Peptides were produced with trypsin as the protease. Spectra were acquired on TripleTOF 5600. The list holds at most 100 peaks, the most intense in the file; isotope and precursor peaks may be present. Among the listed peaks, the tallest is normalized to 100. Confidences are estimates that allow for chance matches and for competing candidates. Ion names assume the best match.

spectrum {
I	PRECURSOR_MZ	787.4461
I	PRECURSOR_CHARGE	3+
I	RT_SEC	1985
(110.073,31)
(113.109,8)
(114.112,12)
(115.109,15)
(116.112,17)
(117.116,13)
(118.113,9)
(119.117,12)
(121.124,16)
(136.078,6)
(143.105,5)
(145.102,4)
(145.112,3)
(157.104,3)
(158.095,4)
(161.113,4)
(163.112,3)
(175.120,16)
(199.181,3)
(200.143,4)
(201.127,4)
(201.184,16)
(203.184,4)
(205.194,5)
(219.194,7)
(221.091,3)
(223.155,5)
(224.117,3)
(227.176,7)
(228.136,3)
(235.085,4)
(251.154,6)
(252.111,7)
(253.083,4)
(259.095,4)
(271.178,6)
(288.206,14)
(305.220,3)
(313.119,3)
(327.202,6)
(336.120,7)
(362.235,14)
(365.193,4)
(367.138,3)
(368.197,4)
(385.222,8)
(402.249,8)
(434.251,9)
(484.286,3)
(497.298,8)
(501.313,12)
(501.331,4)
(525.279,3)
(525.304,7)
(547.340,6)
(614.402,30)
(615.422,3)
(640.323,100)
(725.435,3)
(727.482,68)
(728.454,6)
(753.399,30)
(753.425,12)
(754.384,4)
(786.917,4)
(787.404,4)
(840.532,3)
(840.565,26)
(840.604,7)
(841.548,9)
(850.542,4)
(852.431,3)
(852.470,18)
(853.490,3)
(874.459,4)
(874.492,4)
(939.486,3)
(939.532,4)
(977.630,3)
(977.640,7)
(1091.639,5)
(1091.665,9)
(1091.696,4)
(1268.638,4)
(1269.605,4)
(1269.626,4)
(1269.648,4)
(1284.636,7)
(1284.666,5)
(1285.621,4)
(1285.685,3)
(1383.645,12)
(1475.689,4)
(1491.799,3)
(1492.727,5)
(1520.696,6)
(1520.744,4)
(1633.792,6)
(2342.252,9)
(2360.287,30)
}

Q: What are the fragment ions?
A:
  640.323 b3
  727.482 y6
  110.073 immonium H
  753.399 b4
  2360.287 p
  614.402 y5
  840.565 y7
  852.470 b5
  116.112 tag reporter
  175.120 y1
  115.109 tag reporter
  362.235 b1
  288.206 y2
  117.116 tag reporter
  119.117 tag reporter
  114.112 tag reporter
  1383.645 b11
  501.313 y4
  118.113 tag reporter
  1091.665 y9
  402.249 y3
  497.298 a2
  113.109 tag reporter
  385.222 y3-17
  525.304 b2
  227.176 int(LL)
  136.078 immonium Y
  271.178 y2-17
  327.202 int(LVN)
  1633.792 b13
  1492.727 a12
  1520.744 b12
  158.095 y1-17
  365.193 int(NHL)
  1269.626 b10
  228.136 int(NL)
  367.138 int(DNH)
  977.630 y8
  199.181 int(LL-28)
  1491.799 y14-17
  484.286 y4-17

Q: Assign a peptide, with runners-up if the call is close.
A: {"(+304.21)-GYDIVSGGTDNHLLLVNLR": "99%"}

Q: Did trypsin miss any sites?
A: It has none.

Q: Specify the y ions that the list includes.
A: y1, y2, y3, y4, y5, y6, y7, y8 and y9.

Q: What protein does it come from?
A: Serine hydroxymethyltransferase (Ahy_B07g086518, A0A444Y9V9), residues 388 to 406 (not unique: other genes encoding it, 1).